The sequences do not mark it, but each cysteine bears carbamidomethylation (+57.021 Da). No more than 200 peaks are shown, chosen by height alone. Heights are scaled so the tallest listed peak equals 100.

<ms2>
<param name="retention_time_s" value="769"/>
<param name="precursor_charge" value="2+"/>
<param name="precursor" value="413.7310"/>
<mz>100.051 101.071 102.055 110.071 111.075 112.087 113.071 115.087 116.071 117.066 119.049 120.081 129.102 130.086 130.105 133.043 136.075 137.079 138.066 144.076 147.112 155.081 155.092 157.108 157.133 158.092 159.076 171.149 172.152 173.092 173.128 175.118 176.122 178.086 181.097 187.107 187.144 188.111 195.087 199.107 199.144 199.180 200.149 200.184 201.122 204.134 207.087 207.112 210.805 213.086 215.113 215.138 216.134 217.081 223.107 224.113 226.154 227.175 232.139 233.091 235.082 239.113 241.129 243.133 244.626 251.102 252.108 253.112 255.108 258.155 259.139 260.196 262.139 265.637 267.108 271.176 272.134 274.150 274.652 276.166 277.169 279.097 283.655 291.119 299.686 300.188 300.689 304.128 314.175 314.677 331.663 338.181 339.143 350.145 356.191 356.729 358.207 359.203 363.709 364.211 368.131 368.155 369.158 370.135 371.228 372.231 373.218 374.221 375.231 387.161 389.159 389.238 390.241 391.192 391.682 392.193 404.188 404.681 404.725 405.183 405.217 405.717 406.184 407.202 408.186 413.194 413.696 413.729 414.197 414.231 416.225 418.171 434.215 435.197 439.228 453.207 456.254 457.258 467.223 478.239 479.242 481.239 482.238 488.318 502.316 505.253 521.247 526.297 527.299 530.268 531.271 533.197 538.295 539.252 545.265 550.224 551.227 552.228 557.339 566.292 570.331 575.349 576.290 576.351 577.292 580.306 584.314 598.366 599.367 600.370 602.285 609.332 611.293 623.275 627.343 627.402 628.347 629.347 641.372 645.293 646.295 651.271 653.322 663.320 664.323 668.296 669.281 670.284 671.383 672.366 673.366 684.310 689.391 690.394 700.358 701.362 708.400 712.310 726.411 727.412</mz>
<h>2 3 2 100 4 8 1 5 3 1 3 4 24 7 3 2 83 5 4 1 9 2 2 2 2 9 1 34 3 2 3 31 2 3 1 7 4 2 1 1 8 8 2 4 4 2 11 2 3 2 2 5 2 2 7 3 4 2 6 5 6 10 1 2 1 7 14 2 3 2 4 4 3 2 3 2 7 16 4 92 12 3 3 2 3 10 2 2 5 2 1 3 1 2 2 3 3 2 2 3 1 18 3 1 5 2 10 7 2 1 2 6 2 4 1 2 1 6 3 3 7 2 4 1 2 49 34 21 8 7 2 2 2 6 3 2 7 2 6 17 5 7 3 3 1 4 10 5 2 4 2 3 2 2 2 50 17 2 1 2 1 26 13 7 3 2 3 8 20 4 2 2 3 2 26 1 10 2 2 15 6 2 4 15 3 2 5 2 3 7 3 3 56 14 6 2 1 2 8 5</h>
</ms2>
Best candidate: HNSLSLR
Certainty: confident
Lower-ranked matches: n/a
Modified residues: none
Elemental formula: C34H59N13O11
Precursor mass error: +2.1 ppm
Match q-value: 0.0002
Protein: Ribosomal protein L15 (LOC116306391, A0A6P8J417)
Labelled peaks: 175.118 y1 +R; 375.231 y3 +SL; 488.318 y4 +L; 575.349 y5 +S; 689.391 y6 +N; 252.108 b2 +HN; 339.143 b3 +S; 539.252 b5 +LS; 157.108 y1-18; 158.092 y1-17; 271.176 y2-17; 358.207 y3-17; 557.339 y5-18; 671.383 y6-18; 672.366 y6-17; 235.082 b2-17; 434.215 b4-18; 435.197 b4-17; 521.247 b5-18; 404.725 prec-18^2+; 405.217 prec-17^2+; 413.729 prec^2+; 110.071 imm H; 112.087 imm R-17; 111.075 imm H M+1; 176.122 y1 M+1; 253.112 b2 M+1; 405.717 prec-17^2+ M+1; 414.231 prec^2+ M+1; 576.351 y5 M+1; 673.366 y6-17 M+1; 690.394 y6 M+1

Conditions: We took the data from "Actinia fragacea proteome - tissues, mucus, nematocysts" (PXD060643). This sample is of Actinia fragacea origin. Sample details: material: nematocysts; extract: SDT buffer protein extract, trypsin digest. The protease used was trypsin. Source instrument: Q Exactive HF.